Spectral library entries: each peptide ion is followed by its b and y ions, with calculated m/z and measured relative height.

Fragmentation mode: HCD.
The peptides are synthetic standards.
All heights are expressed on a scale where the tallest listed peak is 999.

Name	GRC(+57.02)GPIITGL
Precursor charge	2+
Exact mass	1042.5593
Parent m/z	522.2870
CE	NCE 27
# m/z	rel_int	Annotation
132.102	140	y1
189.123	370	y2
214.130	10	b2
264.621	10	b5^2+
290.171	470	y3
321.163	60	b6^2+
377.705	90	b7^2+
403.255	60	y4
428.229	170	b8^2+
431.182	20	b4
456.740	80	b9^2+
641.319	470	b6
754.403	999	b7
855.451	370	b8
912.472	160	b9

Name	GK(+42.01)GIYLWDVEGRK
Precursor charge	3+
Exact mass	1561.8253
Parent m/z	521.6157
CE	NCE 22
# m/z	rel_int	Annotation
228.134	130	b2
285.156	20	b3
294.677	20	y5^2+
445.230	20	y7^2+
489.278	20	y4
583.304	100	y9^2+
588.346	20	y5
639.846	60	y10^2+
668.356	999	y11^2+
674.387	20	b6
703.373	30	y6
889.453	20	y7

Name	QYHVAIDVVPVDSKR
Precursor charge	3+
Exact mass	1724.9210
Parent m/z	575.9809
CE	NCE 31
# m/z	rel_int	Annotation
175.119	70	y1
351.201	529	y6^2+
390.246	80	y3
400.735	40	y7^2+
414.206	90	b7^2+
429.188	40	b3
463.740	30	b8^2+
505.273	130	y4
528.257	40	b4
599.294	50	b5
701.394	999	y6
712.378	40	b6
800.462	40	y7
827.405	220	b7
926.473	230	b8
1025.542	40	b9

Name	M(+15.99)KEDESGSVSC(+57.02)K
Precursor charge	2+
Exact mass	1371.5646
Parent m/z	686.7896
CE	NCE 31
# m/z	rel_int	Annotation
147.113	170	y1
276.138	490	b2
307.143	340	y2
394.175	789	y3
405.180	280	b3
493.244	140	y4
520.207	140	b4
613.272	160	y11^2+
637.297	330	y6
724.329	400	y7
853.372	280	y8
968.399	769	y9
979.404	110	b9
1097.442	999	y10
1225.536	150	y11

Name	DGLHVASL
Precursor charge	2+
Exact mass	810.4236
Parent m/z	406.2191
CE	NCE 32
# m/z	rel_int	Annotation
110.071	509	Imm-H
132.102	789	y1
173.056	30	b2
219.134	410	y2
261.637	30	b5^2+
423.199	999	b4
522.267	529	b5
593.304	390	b6

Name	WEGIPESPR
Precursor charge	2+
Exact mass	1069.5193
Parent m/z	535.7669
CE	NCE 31
# m/z	rel_int	Annotation
175.119	20	y1
272.172	20	y2
293.153	80	y5^2+
316.129	220	b2
359.204	70	y3
373.151	330	b3
486.235	40	b4
488.246	20	y4
585.299	999	y5
698.383	30	y6
755.405	450	y7
884.447	130	y8

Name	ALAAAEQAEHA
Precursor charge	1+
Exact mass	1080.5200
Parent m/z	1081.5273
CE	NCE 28
# m/z	rel_int	Annotation
227.114	410	y2
256.166	80	b3
327.203	200	b4
356.156	230	y3
398.240	220	b5
427.194	500	y4
527.282	260	b6
555.252	380	y5
655.341	380	b7
684.295	270	y6
726.378	579	b8
755.332	250	y7
826.369	190	y8
855.421	559	b9
897.406	220	y9
992.480	999	b10
1010.490	220	y10